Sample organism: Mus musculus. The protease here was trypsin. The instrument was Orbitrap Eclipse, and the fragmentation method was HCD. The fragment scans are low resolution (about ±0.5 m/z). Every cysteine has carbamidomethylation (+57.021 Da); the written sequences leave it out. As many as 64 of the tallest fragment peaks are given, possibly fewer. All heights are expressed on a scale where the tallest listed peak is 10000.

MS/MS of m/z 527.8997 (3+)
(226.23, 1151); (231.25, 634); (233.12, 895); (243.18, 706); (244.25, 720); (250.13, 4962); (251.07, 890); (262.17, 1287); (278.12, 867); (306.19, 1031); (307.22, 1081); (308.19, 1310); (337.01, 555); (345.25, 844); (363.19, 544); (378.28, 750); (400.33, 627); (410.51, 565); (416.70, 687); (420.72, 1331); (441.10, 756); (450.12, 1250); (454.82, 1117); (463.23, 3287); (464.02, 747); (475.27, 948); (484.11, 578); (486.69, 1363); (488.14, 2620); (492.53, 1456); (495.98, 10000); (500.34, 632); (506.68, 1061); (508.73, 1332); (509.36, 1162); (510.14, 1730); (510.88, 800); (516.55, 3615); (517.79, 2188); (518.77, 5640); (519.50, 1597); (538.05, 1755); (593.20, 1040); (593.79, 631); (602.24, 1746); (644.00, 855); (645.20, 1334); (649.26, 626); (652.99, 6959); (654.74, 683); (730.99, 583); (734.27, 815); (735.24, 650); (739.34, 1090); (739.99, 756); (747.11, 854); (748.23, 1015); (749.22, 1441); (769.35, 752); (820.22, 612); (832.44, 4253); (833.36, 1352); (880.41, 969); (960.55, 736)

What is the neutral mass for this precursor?
Neutral mass: 1580.677 Da; formula: (m/z − 1.00728) × 3.

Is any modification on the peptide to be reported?
No modification to report.

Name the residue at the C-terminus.
Lysine (K).

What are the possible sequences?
{"NYTENKPSCPEDK": 0.99}

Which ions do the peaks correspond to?
- 244.25: y2-18
- 250.13: a2
- 262.17: y2
- 278.12: b2
- 416.70: y7^2+
- 488.14: y4
- 538.05: y9^2+
- 602.24: y10^2+
- 652.99: y11^2+
- 734.27: y12^2+
- 832.44: y7
- 833.36: y7 M+1
- 960.55: y8

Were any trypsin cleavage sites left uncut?
The peptide contains none.